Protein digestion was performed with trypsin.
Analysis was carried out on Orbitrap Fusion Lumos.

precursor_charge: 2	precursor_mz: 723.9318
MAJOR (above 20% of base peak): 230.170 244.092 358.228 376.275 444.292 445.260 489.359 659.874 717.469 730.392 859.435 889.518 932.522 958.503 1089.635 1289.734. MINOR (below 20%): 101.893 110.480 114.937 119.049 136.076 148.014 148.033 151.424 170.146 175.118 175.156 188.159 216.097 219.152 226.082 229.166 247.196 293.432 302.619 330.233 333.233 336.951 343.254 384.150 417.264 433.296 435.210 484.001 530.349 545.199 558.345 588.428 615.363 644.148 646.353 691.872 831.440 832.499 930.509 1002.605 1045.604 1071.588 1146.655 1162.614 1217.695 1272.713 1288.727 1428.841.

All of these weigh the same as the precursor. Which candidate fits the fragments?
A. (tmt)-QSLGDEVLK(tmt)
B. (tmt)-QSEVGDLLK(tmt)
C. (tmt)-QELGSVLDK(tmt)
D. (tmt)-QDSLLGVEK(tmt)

Option: A; peptide: (tmt)-QSLGDEVLK(tmt).

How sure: very strong, 99%
Labelled peaks:
376.275: y1
489.359: y2
588.428: y3
717.469: y4
832.499: y5
889.518: y6
1002.605: y7
1089.635: y8
358.228: b1
445.260: b2
558.345: b3
615.363: b4
730.392: b5
859.435: b6
958.503: b7
1071.588: b8
330.233: a1
417.264: a2
530.349: a3
831.440: a6
930.509: a7
230.170: tag ion